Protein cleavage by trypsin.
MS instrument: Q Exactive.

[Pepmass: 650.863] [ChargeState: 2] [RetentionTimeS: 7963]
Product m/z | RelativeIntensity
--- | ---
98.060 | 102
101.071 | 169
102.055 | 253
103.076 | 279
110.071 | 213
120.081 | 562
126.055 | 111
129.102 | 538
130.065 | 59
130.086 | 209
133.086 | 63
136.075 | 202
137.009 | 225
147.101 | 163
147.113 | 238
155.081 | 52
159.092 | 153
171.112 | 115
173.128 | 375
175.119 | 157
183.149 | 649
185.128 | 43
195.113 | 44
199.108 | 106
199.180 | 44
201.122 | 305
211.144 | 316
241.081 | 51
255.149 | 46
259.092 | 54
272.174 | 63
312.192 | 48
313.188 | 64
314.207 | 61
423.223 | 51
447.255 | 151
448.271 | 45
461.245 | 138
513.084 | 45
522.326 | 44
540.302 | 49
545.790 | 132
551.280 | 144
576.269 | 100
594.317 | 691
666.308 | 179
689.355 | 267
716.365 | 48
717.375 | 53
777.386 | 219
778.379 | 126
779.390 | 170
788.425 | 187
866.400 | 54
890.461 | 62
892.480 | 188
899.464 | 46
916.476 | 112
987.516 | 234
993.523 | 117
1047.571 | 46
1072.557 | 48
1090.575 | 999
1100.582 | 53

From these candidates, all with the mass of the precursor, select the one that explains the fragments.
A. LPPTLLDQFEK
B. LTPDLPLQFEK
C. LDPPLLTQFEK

The peptide is LPPTLLDQFEK (A). In terms of matched b and y ions, the counts are 12 for A, 6 for B and 4 for C.

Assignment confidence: 99%
Interpreted peaks:
1090.575 y9
594.317 y10++
183.149 a2
120.081 imm. F
129.102 y1-H2O
211.144 b2
102.055 imm. E
147.113 y1
130.086 y1-NH3
892.480 y7
666.308 y5
779.390 y6
101.071 imm. Q
551.280 y4
545.790 y9++
993.523 y8
171.112 internal-PT-CO
199.108 internal-PT
423.223 y3
540.302 internal-PTLLD
312.192 internal-PTL
1072.557 y9-H2O
195.113 internal-PP
522.326 b5